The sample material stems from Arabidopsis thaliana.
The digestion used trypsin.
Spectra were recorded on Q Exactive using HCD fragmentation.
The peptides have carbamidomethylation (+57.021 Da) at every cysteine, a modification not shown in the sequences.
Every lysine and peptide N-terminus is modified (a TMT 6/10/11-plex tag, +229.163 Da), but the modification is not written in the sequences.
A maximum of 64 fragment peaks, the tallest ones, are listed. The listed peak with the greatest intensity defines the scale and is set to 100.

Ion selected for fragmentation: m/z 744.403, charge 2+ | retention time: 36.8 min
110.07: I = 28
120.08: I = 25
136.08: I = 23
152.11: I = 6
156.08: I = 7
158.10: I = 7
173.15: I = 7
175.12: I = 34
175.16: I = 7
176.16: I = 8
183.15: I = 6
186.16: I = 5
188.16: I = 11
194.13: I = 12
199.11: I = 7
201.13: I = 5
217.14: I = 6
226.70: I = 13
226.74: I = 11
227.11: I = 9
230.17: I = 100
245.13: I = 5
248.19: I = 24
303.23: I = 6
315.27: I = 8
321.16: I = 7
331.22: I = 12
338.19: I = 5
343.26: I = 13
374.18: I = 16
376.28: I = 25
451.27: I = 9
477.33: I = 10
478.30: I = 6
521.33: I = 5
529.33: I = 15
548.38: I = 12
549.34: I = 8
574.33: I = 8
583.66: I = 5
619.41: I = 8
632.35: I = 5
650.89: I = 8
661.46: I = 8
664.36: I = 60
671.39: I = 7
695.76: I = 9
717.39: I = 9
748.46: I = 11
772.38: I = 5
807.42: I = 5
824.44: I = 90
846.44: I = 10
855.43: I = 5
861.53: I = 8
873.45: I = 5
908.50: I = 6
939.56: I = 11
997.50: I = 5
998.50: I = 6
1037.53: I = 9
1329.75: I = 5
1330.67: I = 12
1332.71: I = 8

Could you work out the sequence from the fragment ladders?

Precursor m/z = 744.403, charge = 2+, neutral mass = 1486.791 Da.

Here is the y series, read from the C-terminus and starting from water plus a proton (19.018):
y1 175.12: +156.10 = R
y2 338.19: +163.07 = Y
y3 451.27: +113.08 = L/I
y? 824.44: +373.17 = residues left unassigned
From the end of the y ladder to the whole peptide (MH+): 663.36 = residues left unassigned

b ladder as read from the N-terminus, with a proton (1.007) as the base:
b1 331.22: +330.21 = T with the terminal +229.16
b3 549.34: +218.12 = a gap that fits A + F (order open)
b4 664.36: +115.02 = D
b6 908.50: +244.14 = a gap that fits F + P, or L/I + M (order open)
b7 1037.53: +129.03 = E
Last b ion to whole peptide (MH+, less water): 432.26 = residues left unassigned

From these steps alone: T(218.12 Da)D(244.14 Da)ELYR. Each L may be isoleucine.

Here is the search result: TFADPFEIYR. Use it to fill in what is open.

218.12: FA, 218.106 by calculation
244.14: PF, 244.121 by calculation
The peptide's calculated mass is 1486.766 Da.

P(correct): 99%
Peak identities: 120.08 is imm(F); 136.08 is imm(Y); 158.10 is y1-17; 175.12 is y1; 230.17 is tag ion; 303.23 is a1; 321.16 is y2-17; 331.22 is b1; 338.19 is y2; 374.18 is int(PFE); 451.27 is y3; 521.33 is a3; 549.34 is b3; 664.36 is b4; 807.42 is y6-17; 824.44 is y6; 908.50 is b6; 1037.53 is b7